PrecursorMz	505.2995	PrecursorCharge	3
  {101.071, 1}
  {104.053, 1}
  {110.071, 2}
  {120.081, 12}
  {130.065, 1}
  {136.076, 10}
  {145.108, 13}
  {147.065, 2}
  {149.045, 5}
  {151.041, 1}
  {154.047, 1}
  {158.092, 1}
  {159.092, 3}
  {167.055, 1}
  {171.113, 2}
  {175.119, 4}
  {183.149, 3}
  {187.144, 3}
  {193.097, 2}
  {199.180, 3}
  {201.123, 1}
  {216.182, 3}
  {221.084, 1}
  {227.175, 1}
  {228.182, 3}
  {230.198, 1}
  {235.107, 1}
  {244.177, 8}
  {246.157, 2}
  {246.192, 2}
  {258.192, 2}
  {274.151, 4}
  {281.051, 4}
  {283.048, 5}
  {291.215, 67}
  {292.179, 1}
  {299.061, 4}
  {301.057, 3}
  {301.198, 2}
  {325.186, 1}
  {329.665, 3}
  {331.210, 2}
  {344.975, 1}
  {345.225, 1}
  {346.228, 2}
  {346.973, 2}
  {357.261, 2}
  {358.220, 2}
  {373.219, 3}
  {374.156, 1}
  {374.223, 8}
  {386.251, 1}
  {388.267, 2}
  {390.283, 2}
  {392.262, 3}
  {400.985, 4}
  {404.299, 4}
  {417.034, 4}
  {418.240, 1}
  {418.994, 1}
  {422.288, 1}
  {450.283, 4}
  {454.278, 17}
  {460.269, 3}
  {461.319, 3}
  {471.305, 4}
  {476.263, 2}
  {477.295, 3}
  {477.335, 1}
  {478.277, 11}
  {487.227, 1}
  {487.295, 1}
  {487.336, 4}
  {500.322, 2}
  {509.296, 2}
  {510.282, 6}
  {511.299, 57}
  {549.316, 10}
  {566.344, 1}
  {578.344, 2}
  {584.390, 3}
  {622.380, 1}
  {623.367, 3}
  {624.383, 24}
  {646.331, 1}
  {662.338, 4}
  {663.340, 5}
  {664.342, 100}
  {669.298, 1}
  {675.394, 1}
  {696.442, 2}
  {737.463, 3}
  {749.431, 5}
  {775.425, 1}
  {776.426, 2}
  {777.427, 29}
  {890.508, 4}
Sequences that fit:
1. (+144.10)-VSFADLLLGYK(+144.10): confident
Modifications: an iTRAQ 4-plex tag on the N-terminus and an iTRAQ 4-plex tag on K11
Monoisotopic mass: 1512.8796 Da
Bond coverage: 10 of 10
Organism: Mus musculus
Observed mass: 1512.877 Da
Order not fixed by the main ion series: none
Identified fragments:
291.22  y1 +K(+144.10)
454.28  y2 +Y
511.30  y3 +G
624.38  y4 +L
737.46  y5 +L
244.18  b1 +(+144.10)-V
331.21  b2 +S
478.28  b3 +F
549.32  b4 +A
664.34  b5 +D
777.43  b6 +L
890.51  b7 +L
460.27  b3-H2O
646.33  b5-H2O
216.18  a1
450.28  a3
749.43  a6
171.11  LG internal
199.18  LL-CO internal
227.18  LL internal
235.11  SF internal
120.08  immonium F
136.08  immonium Y
145.11  intact tag

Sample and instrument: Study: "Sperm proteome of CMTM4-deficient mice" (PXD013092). The sample was sourced from Mus musculus. The protease used was trypsin. These spectra were measured on Q Exactive.